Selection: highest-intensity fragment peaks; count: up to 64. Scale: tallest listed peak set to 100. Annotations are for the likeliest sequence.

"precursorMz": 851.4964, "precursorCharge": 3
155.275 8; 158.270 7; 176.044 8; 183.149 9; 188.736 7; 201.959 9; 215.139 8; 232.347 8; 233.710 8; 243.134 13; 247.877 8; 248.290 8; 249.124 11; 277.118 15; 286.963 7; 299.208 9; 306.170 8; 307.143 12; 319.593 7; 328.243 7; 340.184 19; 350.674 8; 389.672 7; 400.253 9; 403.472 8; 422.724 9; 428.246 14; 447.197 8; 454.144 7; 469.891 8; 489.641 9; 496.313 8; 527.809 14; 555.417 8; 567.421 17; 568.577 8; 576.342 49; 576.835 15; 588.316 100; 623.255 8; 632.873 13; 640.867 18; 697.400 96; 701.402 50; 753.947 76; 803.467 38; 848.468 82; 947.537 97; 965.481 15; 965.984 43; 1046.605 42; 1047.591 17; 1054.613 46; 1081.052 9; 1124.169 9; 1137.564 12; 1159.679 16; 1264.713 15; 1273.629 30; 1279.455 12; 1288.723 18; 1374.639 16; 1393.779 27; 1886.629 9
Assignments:
- 588.316: y5
- 947.537: y8
- 697.400: b13 2+
- 848.468: y7
- 753.947: b14 2+
- 701.402: y6
- 576.342: b11 2+
- 1054.613: b10
- 1046.605: y9
- 803.467: b15 2+
- 1393.779: b13
- 340.184: PIE internal
- 1288.723: y11
- 567.421: b5
- 1159.679: y10
- 527.809: b10 2+
- 243.134: IE internal
- 632.873: b12 2+
- 307.143: y2
- 215.139: IE-CO internal
Leading candidate: KLVLIASDVDPIELVVFLPALC[Carbamidomethyl]K (almost certain, 99%)
Modified residues: carbamidomethylation on C22 | Chemical formula: C120H202N26O32S | Calculated mass: 2551.4699 Da | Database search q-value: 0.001 | Source protein: Large ribosomal subunit protein eL8 (rpl8, O13672) | Position in protein: 149-171 | Organism: Schizosaccharomyces pombe | Order not fixed by the main ion series: K1-I5, A6-D10, P19-L21, C22-K23

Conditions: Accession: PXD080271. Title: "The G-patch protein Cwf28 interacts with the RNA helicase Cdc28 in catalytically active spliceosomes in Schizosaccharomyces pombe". The specimen is from Schizosaccharomyces pombe. Conditions of this sample: strain: h- cwf28-TAP::KanMX4; genotype: Cwf28 C-terminally TAP-tagged; material: tandem affinity purification eluate from cells; treatment: bait: Cwf28-TAP; medium: YE + 5S, 32 °C; extract: tandem affinity purification, tryptic digest. Digest: trypsin. Fragmentation: HCD; instrument: LTQ Orbitrap Elite.